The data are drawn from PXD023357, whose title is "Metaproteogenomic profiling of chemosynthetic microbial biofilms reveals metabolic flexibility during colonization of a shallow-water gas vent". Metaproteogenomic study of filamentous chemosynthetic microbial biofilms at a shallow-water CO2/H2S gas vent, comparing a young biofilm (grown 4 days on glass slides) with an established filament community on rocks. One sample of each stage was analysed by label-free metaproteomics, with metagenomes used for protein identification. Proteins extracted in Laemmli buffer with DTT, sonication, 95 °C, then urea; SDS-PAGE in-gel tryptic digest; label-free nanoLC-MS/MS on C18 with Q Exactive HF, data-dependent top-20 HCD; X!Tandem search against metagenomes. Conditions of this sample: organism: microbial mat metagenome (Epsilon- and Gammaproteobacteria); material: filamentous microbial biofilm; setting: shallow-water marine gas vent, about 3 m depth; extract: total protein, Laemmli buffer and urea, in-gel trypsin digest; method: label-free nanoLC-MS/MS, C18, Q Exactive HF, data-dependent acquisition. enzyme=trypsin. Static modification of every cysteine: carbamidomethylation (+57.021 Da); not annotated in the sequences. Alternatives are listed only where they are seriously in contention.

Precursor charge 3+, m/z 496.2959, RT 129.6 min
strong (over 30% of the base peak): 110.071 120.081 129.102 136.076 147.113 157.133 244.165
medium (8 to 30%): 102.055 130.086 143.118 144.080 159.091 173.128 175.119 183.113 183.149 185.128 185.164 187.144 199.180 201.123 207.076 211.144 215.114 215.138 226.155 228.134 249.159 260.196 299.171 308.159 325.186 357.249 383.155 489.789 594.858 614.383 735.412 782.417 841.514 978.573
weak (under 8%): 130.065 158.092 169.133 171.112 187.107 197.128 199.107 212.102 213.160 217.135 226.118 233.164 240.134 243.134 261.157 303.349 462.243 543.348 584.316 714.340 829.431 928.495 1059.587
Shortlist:
1. AINPIHNIASVLPK, probability 99%
Elemental formula: C68H115N19O18; Monoisotopic mass: 1485.8667 Da; Precursor error: -0.6 ppm; Matched intensity: 47%; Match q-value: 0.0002; Order not fixed by the main ion series: A1-I2, P4-I5, N7-I8, S10-V11
Peaks accounted for: 110.071 is immonium H; 129.102 is y(1)-H2O; 130.086 is y(1)-NH3; 147.113 is y(1); 157.133 is a(2); 185.128 is b(2); 226.155 is y(2)-H2O; 244.165 is y(2); 299.171 is b(3); 325.186 is int. INP; 357.249 is y(3); 462.243 is int. NPIH; 489.789 is y(9)^2; 543.348 is y(5); 594.858 is y(11)^2; 614.383 is y(6); 841.514 is y(8); 978.573 is y(9)